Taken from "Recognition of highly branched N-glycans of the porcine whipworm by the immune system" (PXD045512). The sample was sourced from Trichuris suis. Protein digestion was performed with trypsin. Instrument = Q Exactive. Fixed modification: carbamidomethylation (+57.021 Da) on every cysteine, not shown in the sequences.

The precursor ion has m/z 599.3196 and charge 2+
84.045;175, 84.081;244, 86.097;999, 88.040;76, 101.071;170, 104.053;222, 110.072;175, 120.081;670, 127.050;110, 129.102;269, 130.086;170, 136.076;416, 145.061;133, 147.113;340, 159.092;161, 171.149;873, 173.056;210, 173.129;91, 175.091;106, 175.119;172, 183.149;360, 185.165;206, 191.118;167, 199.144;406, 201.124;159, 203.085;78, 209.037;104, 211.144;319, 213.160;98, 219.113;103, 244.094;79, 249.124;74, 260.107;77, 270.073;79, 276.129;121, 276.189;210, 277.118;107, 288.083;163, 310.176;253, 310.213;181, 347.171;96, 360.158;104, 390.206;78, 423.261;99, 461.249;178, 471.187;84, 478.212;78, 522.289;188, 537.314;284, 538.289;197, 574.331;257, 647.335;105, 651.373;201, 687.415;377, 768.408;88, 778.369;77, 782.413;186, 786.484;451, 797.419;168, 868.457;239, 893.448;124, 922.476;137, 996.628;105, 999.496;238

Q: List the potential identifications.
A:
1. VVMAFQFVEK (prob. 0.99)

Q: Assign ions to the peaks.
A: y1 at 147.113, y4 at 522.289, y6 at 797.419, y7 at 868.457, y8 at 999.496, b2 at 199.144, b8 at 922.476, y1-H2O at 129.102, y1-NH3 at 130.086, y6-H2O^2+ at 390.206, a2 at 171.149, int AFQ at 347.171, int MAFQ at 478.212, Imm-E-H2O at 84.045, Imm-K-NH3 at 84.081, Imm-Q at 101.071, Imm-M at 104.053, Imm-F at 120.081

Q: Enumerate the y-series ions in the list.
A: y1, y4, y6, y7 and y8.

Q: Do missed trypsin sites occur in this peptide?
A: Missed cleavages: none.